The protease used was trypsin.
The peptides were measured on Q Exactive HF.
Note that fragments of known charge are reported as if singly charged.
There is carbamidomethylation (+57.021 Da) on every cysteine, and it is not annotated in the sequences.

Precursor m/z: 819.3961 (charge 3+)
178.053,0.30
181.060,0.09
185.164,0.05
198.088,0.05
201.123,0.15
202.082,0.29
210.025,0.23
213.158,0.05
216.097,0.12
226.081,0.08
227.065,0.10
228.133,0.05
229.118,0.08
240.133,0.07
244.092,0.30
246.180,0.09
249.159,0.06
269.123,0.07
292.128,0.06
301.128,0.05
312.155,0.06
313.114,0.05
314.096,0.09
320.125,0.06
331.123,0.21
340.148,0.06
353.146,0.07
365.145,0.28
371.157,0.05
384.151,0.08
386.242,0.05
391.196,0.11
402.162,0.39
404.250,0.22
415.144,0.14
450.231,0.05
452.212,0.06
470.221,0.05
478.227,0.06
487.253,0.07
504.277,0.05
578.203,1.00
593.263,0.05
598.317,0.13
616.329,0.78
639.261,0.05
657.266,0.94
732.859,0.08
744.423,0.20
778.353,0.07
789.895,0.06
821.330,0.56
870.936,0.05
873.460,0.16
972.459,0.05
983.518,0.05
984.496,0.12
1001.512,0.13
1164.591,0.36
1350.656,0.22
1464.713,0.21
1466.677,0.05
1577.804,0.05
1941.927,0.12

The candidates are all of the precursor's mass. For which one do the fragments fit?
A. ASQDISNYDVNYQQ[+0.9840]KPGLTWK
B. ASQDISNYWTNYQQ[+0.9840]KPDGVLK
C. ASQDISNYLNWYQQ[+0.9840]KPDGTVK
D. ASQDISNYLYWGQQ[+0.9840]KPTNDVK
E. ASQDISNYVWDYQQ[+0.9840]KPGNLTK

Chosen: C (ASQDISNYLNWYQQ[+0.9840]KPDGTVK). Matched b and y fragment ions: 4 for A, 4 for B, 14 for C, 7 for D and 4 for E.

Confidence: 98%
Fragment annotation: 246.180 (y2 +VK), 404.250 (y4 +GT), 616.329 (y6 +PD), 744.423 (y7 +K), 873.460 (y8 +Q[+0.9840]), 1001.512 (y9 +Q), 1164.591 (y10 +Y), 1350.656 (y11 +W), 1464.713 (y12 +N), 732.859 (y12^2+), 1577.804 (y13 +L), 870.936 (y14^2+ +Y), 1941.927 (y16 +SN), 402.162 (b4), 386.242 (y4-18), 598.317 (y6-18), 983.518 (y9-18), 984.496 (y9-17), 269.123 (b3-18), 384.151 (b4-18), 313.114 (internal-SQD-18), 331.123 (internal-SQD), 365.145 (internal-SNY), 371.157 (internal-PDGT), 391.196 (internal-NYL), 470.221 (internal-Q[+0.9840]KPD), 478.227 (internal-ISNY)